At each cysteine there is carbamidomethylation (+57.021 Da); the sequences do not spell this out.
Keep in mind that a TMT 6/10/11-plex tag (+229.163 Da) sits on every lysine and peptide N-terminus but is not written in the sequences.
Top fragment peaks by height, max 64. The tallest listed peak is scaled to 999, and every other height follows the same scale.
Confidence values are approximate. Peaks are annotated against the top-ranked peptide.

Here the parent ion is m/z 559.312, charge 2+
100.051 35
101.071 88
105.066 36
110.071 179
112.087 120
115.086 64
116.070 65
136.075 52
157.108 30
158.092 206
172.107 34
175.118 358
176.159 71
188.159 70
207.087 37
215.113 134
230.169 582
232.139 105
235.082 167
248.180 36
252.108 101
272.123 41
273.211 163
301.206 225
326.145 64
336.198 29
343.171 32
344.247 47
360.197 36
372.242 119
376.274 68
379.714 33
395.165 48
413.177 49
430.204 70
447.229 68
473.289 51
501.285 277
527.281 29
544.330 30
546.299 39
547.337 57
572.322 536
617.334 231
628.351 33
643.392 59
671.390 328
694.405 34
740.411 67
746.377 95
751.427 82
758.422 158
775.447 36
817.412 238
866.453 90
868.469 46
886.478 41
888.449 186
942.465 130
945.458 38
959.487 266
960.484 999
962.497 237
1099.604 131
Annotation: 175.118 is y1 +R; 232.139 is y2 +G; 360.197 is y3 +Q; 447.229 is y4 +S; 546.299 is y5 +V; 617.334 is y6 +A; 746.377 is y7 +E; 817.412 is y8 +A; 301.206 is b1 +A; 372.242 is b2 +A; 501.285 is b3 +E; 572.322 is b4 +A; 671.390 is b5 +V; 758.422 is b6 +S; 886.478 is b7 +Q; 157.108 is y1-H2O; 158.092 is y1-NH3; 215.113 is y2-NH3; 343.171 is y3-NH3; 430.204 is y4-NH3; 740.411 is b6-H2O; 868.469 is b7-H2O; 273.211 is a1; 344.247 is a2; 473.289 is a3; 544.330 is a4; 643.392 is a5; 272.123 is int. AEA; 101.071 is imm(Q); 112.087 is imm(R-NH3); 230.169 is cleaved tag
Peptide: AAEAVSQGR
Reliability: 0.99
Also possible: nothing close
PTMs: only the fixed ones | Monoisotopic mass: 1116.6090 Da | Share of listed intensity explained: 56% | Bond coverage: 8 of 8 | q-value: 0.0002

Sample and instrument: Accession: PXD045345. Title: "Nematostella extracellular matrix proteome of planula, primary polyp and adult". Organism(s): Nematostella vectensis. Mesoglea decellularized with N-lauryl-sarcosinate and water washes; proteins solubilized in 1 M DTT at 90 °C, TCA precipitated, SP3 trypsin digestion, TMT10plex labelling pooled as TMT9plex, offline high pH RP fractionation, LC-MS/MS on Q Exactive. Digested with trypsin. Which instrument? Q Exactive.